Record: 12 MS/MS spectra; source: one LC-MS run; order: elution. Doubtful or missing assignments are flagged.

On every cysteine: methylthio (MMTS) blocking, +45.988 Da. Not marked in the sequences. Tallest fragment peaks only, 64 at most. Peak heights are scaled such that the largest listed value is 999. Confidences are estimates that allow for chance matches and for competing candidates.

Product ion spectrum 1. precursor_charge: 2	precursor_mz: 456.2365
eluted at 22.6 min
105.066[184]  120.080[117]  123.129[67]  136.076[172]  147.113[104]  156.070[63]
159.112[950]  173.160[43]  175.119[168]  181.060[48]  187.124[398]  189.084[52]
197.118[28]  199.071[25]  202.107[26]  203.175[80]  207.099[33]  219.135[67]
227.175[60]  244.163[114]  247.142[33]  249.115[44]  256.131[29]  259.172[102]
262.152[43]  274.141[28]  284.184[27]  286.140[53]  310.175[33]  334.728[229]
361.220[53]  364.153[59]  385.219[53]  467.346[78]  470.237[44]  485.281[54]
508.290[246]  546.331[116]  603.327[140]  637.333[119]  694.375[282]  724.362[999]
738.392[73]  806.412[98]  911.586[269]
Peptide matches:
#1 SVSEFVSR at M+1 (high)
Interpreted peaks: 120.080 immonium F, 159.112 a2, 175.119 y1, 256.131 b3-H2O, 262.152 y2, 274.141 b3, 361.220 y3, 364.153 SEF internal, 508.290 y4, 637.333 y5, 724.362 y6, 806.412 y7-NH3

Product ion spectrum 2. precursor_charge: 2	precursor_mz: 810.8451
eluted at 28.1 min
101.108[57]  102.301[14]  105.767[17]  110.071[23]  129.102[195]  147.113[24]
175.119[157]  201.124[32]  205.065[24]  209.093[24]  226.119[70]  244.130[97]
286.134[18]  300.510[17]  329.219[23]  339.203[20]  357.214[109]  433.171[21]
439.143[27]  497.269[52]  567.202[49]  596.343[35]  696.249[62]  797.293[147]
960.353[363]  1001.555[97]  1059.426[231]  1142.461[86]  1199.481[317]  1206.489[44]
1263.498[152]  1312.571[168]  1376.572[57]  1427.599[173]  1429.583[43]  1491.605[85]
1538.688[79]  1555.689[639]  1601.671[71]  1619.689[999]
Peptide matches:
#1 KDIGM[Oxidation]VYTEQCDR at M+1 (high)
Interpreted peaks: 101.108 a1, 175.119 y1, 226.119 b2-H2O, 244.130 b2, 329.219 a3, 339.203 b3-H2O, 357.214 b3, 439.143 y3, 497.269 b5-CH4SO, 567.202 y4, 596.343 b6-CH4SO, 696.249 y5, 797.293 y6, 960.353 y7, 1059.426 y8, 1142.461 y9-CH4SO, 1199.481 y10-CH4SO, 1263.498 y10, 1312.571 y11-CH4SO, 1376.572 y11, 1427.599 y12-CH4SO, 1491.605 y12, 1619.689 p

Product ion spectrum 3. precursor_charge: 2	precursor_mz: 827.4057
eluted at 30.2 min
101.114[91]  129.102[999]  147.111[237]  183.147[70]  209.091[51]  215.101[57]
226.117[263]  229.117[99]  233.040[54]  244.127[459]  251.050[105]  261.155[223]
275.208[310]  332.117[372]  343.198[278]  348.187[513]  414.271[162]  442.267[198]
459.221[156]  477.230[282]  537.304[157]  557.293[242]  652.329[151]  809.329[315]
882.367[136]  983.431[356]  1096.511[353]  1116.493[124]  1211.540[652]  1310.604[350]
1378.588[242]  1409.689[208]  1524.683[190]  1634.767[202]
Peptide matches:
#1 KDVVDLTDDDFDKK at M+1 (high)
Interpreted peaks: 129.102 y1-H2O, 147.111 y1, 215.101 DV internal, 226.117 b2-H2O, 229.117 DL internal, 244.127 b2, 275.208 y2, 343.198 b3, 414.271 a4, 442.267 b4, 537.304 y4, 557.293 b5, 652.329 y5, 882.367 y7, 983.431 y8, 1096.511 y9, 1116.493 b10, 1211.540 y10, 1310.604 y11, 1378.588 b12, 1409.689 y12, 1524.683 y13

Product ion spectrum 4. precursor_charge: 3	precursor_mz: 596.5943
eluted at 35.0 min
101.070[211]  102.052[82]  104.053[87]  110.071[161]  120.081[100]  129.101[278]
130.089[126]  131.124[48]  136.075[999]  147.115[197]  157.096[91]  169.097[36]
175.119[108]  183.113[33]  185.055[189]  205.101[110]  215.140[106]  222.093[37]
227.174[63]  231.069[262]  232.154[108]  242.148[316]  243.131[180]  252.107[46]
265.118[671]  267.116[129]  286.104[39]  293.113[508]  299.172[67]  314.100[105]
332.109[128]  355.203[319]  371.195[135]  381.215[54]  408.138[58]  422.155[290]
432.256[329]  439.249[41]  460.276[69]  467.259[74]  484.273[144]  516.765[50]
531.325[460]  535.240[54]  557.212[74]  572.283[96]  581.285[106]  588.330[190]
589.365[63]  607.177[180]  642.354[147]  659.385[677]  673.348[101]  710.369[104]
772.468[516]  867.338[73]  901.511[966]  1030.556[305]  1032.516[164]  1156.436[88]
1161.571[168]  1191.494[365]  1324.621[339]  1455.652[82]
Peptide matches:
#1 DDTMYEDDDVKEALK at M+1 (fairly high)
Interpreted peaks: 104.053 immonium M, 129.101 y1-H2O, 136.075 immonium Y, 147.115 y1, 314.100 b3-H2O, 332.109 b3, 408.138 YED internal, 460.276 y4, 516.765 y9^2, 572.283 y10-H2O^2, 581.285 y10^2, 1032.516 y9, 1161.571 y10, 1324.621 y11, 1455.652 y12

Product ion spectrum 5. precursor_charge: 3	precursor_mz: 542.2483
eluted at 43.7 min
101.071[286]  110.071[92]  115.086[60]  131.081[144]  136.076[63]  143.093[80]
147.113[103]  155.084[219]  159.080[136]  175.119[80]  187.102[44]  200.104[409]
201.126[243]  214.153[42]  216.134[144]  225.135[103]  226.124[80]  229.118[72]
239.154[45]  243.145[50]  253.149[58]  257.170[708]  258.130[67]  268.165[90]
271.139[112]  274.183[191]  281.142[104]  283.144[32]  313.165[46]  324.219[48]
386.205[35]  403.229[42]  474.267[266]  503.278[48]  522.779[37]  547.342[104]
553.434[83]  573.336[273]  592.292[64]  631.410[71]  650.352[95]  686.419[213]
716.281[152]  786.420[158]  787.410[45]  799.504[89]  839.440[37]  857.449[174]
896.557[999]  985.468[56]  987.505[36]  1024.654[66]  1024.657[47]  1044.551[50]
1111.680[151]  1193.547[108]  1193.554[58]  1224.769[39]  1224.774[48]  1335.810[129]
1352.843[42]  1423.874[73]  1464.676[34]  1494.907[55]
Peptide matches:
#1 GTGDVCGTVHFVQEK at M+2 (fairly high)
Interpreted peaks: 101.071 immonium Q, 110.071 immonium H, 131.081 a2, 147.113 y1, 386.205 y3-H2O, 503.278 y4, 522.779 y9^2, 650.352 y5, 787.410 y6, 1044.551 y9, 1193.547 y10, 1464.676 y13

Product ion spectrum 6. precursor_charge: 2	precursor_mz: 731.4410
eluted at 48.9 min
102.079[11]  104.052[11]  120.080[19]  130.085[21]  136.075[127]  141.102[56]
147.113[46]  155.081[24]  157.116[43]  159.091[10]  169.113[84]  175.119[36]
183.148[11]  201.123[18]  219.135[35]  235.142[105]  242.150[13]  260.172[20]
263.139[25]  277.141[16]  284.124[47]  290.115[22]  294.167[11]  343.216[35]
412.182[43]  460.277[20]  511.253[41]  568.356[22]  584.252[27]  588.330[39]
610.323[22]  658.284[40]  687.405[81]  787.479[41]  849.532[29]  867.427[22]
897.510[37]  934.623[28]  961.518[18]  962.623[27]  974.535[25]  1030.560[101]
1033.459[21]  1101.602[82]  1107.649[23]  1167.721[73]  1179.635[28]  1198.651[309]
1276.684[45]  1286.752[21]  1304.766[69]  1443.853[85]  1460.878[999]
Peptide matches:
#1 RHPELSIQVILR at M+1 (medium)
Interpreted peaks: 175.119 y1, 277.141 b2-NH3, 294.167 b2, 961.518 b8, 1167.721 y10, 1286.752 b11, 1304.766 y11

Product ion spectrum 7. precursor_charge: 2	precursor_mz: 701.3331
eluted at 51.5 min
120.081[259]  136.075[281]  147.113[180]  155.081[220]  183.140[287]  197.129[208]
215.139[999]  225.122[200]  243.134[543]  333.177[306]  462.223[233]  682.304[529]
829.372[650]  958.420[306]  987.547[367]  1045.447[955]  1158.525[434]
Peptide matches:
#1 ELLSEFGYEGEK at M+1 (high)
Interpreted peaks: 120.081 immonium F, 136.075 immonium Y, 147.113 y1, 215.139 a2, 225.122 b2-H2O, 243.134 b2, 333.177 y3, 462.223 y4, 682.304 y6, 829.372 y7, 958.420 y8, 1045.447 y9, 1158.525 y10

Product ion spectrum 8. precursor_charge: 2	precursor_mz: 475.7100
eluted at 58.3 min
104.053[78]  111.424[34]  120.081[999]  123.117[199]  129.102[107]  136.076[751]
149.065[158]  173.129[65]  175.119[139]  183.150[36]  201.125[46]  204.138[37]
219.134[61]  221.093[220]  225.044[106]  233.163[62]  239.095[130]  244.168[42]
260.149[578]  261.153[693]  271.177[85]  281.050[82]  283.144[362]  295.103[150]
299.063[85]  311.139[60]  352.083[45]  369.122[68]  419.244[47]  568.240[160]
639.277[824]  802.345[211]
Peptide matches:
#1 FYACMLR at M+1 (high)
Interpreted peaks: 104.053 immonium M, 120.081 immonium F, 136.076 immonium Y, 175.119 y1, 271.177 y2-NH3, 283.144 a2, 311.139 b2, 352.083 ACM internal, 419.244 y3, 568.240 y4, 639.277 y5, 802.345 y6

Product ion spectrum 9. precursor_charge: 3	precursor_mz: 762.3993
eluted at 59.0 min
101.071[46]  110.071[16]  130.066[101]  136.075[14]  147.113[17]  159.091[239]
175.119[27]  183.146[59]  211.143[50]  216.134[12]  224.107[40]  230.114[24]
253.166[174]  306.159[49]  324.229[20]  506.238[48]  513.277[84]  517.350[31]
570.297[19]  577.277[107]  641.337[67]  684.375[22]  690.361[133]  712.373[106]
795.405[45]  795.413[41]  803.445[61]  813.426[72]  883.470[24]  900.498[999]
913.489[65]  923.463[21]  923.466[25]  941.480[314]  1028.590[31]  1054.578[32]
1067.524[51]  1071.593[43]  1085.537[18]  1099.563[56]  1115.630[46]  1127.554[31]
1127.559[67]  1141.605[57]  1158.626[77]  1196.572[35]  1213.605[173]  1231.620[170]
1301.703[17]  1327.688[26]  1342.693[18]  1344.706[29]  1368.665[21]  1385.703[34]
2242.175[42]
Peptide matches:
#1 RLQDGAATQWSK[Carbamyl]PLLAAEMR (fairly high)
Interpreted peaks: 101.071 immonium Q, 159.091 immonium W, 175.119 y1, 211.143 PL internal, 230.114 TQ internal, 253.166 b2-NH3, 306.159 y2, 324.229 PLL internal, 506.238 y4, 513.277 b4, 570.297 b5, 577.277 y5, 641.337 b6, 684.375 a7, 690.361 y6, 712.373 b7, 795.413 b8-H2O, 803.445 y7, 813.426 b8, 883.470 y8-NH3, 900.498 y8, 913.489 a9, 923.466 b9-H2O, 941.480 b9, 1054.578 y9-NH3, 1071.593 y9, 1099.563 a10, 1127.559 b10, 1141.605 y10-NH3, 1158.626 y10, 1196.572 b11-H2O, 1327.688 y11-NH3, 1344.706 y11, 1368.665 b12-NH3, 1385.703 b12

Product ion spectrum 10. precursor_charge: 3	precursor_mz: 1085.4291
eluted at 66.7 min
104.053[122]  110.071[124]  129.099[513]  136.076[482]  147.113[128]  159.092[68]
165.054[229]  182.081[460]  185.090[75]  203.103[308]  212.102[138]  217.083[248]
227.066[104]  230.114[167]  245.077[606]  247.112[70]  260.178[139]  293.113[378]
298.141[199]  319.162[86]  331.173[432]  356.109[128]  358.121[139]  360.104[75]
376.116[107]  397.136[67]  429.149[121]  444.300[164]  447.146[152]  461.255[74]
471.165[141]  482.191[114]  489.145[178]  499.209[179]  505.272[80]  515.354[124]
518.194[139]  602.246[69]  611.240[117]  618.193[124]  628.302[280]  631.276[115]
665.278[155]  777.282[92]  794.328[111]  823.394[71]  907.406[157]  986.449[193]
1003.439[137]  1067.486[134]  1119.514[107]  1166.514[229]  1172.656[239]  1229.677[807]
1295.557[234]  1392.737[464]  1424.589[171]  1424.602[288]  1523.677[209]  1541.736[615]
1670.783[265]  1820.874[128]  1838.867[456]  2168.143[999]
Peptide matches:
#1 EDMAALEKDYEEVGADSADGLDEEDEDEY at M+2 (fairly high)
Interpreted peaks: 104.053 immonium M, 136.076 immonium Y, 182.081 y1, 217.083 a2, 227.066 b2-H2O, 245.077 b2, 293.113 y2-H2O, 360.104 DED internal, 376.116 b3, 429.149 b4-H2O, 447.146 b4, 489.145 DEED internal, 518.194 b5, 631.276 b6, 1003.439 b9, 1166.514 b10, 1295.557 b11, 1424.589 b12, 1523.677 b13

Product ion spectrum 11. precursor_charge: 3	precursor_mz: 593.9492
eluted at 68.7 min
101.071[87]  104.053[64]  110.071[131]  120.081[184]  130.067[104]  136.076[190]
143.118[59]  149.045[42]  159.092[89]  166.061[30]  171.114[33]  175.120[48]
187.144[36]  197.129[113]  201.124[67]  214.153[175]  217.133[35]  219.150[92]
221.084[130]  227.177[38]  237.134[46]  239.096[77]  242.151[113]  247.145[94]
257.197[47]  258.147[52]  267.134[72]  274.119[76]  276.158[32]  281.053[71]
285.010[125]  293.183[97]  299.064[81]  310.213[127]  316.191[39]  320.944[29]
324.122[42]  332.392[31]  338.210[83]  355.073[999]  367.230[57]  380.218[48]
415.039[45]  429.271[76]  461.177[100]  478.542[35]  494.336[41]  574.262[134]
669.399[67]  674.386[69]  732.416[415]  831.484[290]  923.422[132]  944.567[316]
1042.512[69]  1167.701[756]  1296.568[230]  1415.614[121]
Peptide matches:
#1 FVVHPFEWYLHCR at M+1 (fairly high)
Interpreted peaks: 110.071 immonium H, 120.081 immonium F, 136.076 immonium Y, 159.092 immonium W, 175.120 y1, 219.150 a2, 247.145 b2, 461.177 y3, 574.262 y4, 1042.512 b8, 1296.568 y9, 1415.614 y10-H2O

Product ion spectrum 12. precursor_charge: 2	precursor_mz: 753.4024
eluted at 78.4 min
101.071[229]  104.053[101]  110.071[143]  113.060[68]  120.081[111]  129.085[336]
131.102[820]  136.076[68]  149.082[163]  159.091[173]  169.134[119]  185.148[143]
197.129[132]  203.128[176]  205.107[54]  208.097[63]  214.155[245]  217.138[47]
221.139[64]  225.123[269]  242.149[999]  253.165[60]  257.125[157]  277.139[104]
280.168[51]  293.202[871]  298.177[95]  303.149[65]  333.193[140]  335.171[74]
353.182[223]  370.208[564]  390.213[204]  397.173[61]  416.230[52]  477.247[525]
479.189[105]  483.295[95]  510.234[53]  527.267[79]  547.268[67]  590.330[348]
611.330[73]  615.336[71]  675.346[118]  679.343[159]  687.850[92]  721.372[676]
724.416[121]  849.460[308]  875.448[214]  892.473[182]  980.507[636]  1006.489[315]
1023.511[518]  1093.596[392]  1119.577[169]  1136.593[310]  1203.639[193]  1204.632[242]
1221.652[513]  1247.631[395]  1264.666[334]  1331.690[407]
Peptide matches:
#1 IQQIMK[Carbamyl]MLSGWK (fairly high)
Interpreted peaks: 101.071 immonium Q, 104.053 immonium M, 159.091 immonium W, 214.155 a2, 225.123 b2-NH3, 242.149 b2, 257.125 QQ internal, 303.149 MK[Carbamyl] internal, 333.193 y2, 353.182 b3-NH3, 370.208 b3, 390.213 y3, 416.230 IMK[Carbamyl] internal, 477.247 y4, 483.295 b4, 590.330 y5, 687.850 y11-H2O^2, 721.372 y6, 875.448 y7-NH3, 892.473 y7, 1006.489 y8-NH3, 1023.511 y8, 1119.577 y9-NH3, 1136.593 y9, 1247.631 y10-NH3, 1264.666 y10

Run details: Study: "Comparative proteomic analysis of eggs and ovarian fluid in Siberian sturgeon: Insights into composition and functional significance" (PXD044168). The sample is from Acipenser baerii. The digestion used trypsin. Instrument for these spectra: Orbitrap Exploris 480.